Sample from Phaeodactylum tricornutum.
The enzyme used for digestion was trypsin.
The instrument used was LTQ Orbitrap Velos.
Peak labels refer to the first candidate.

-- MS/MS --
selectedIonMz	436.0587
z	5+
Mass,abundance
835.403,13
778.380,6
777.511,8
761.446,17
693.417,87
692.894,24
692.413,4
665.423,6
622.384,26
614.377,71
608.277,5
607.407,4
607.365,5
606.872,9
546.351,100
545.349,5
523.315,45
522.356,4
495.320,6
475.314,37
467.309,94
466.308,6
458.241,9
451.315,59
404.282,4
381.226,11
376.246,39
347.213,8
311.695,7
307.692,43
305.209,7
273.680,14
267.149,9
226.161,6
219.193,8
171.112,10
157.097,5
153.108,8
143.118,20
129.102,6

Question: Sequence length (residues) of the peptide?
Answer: Number of residues: 17.

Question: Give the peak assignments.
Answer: y1 +K(itraq8) = 451.315, y1^2 = 226.161, y3 +GV = 607.407, y5 +GL = 777.511, y10^2 = 606.872, y12^2 +GD = 692.894, b1 +(itraq8)-A = 376.246, b2 +F = 523.315, b3 +V = 622.384, b4 +A = 693.417, a2 = 495.320, a4 = 665.423, cleaved tag = 305.209

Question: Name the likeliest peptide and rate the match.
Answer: (itraq8)-AFVAVGDGAGHIGLGVK(itraq8) (confidence 99%)

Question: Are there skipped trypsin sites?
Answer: None.